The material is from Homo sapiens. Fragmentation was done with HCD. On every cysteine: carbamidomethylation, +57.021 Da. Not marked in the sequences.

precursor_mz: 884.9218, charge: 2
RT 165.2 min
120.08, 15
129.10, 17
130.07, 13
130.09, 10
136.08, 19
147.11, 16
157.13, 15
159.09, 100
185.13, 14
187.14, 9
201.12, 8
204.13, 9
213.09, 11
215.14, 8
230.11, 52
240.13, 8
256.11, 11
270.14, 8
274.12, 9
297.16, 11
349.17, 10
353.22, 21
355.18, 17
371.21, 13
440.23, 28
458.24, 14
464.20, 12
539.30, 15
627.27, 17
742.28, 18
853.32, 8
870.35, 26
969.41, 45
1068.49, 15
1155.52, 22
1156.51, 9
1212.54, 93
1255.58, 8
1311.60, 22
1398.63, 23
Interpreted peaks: 147.11 [y1 +K]; 349.17 [y3 +SD]; 464.20 [y4 +D]; 627.27 [y5 +Y]; 742.28 [y6 +D]; 870.35 [y7 +Q]; 969.41 [y8 +V]; 1068.49 [y9 +V]; 1155.52 [y10 +S]; 1212.54 [y11 +G]; 1311.60 [y12 +V]; 1398.63 [y13 +S]; 185.13 [b2 +AL]; 371.21 [b3 +W]; 458.24 [b4 +S]; 129.10 [y1-18]; 130.09 [y1-17]; 853.32 [y7-17]; 440.23 [b4-18]; 539.30 [b5-18]; 157.13 [a2]; 256.11 [int WS-18]; 274.12 [int WS]; 136.08 [Imm-Y]; 159.09 [Imm-W]
Putative IDs:
1. ALWSVGSVVQDYDSDK (0.99)
Modifications: none; Formula: C78H117N19O28; Error: -1.4 ppm; Bonds covered: 13 of 15; Neutral mass: 1767.829 Da